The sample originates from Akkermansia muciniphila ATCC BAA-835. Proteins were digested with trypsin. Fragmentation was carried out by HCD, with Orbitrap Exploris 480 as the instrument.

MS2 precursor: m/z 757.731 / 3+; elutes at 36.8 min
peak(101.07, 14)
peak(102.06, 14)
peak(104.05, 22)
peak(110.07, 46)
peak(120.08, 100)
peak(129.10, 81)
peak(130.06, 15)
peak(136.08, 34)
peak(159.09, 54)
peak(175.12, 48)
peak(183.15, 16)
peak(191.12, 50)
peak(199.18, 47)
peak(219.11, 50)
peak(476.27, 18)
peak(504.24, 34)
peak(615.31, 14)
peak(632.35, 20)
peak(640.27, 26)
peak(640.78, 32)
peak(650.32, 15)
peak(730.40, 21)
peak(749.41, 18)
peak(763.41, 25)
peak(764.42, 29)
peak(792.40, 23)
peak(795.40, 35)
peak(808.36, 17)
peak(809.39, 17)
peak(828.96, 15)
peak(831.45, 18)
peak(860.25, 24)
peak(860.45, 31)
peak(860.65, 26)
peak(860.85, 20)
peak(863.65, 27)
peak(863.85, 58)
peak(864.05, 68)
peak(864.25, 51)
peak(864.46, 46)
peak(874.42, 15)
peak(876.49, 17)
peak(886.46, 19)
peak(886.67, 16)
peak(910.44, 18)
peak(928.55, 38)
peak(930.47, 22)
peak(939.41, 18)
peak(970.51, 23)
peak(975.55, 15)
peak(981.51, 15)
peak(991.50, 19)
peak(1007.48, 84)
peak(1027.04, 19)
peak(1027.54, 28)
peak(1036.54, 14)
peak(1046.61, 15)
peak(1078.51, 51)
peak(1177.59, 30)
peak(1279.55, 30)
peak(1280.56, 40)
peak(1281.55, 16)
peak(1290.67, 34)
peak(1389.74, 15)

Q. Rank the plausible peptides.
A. FALGQDIHVLVAPDYQISER (confidence 0.99)

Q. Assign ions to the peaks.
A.
* 101.07 = imm. Q
* 102.06 = imm. E
* 110.07 = imm. H
* 120.08 = imm. F
* 136.08 = imm. Y
* 175.12 = y1
* 191.12 = a2
* 219.11 = b2
* 504.24 = y8^2
* 615.31 = y5-NH3
* 795.40 = y6
* 981.51 = b9
* 1007.48 = y8
* 1027.04 = y18^2
* 1027.54 = y18^2 isotope
* 1078.51 = y9
* 1177.59 = y10
* 1290.67 = y11
* 1389.74 = y12

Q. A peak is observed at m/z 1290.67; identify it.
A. The signal at m/z 1290.67 is annotated y11: the last 11 residues (LVAPDYQISER), charge 1+.